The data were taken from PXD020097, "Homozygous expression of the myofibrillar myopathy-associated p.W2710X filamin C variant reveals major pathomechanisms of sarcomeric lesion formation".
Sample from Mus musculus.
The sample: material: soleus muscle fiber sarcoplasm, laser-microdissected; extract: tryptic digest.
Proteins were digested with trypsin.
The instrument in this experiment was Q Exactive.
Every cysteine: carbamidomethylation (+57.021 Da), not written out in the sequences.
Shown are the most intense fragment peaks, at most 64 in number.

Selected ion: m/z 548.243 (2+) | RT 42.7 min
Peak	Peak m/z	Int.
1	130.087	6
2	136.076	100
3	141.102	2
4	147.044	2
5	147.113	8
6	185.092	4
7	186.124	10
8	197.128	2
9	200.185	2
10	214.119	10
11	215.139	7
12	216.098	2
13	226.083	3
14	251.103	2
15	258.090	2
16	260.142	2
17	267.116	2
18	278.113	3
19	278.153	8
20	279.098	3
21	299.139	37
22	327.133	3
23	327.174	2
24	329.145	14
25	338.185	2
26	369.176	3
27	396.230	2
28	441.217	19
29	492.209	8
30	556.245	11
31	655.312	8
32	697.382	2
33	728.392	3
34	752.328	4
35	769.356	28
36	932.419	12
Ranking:
1. YYNVDYMK | 0.99
Modified residues: none; Chemical formula: C51H70N10O15S; Calculated monoisotopic mass: 1094.4743 Da; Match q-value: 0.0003; From protein: Myomesin-3 (Myom3, A2ABU4); Residues: 1246-1253; Taxon: Mus musculus; Precursor neutral mass: 1094.471 Da; Order not shown by the fragments: none
Interpreted peaks:
ion	m/z
imm Y	136.08
a2	299.14
y6	769.36
y3	441.22
int. NVD	329.15
y7	932.42
y4	556.25
int. NV-CO	186.12
int. NV	214.12
y2	278.15
y5	655.31
y1	147.11
int. YNVD	492.21
y1-NH3	130.09
y6-NH3	752.33
int. YN	278.11
b2	327.13
int. DY	279.10
int. DY-CO	251.10
y2-H2O	260.14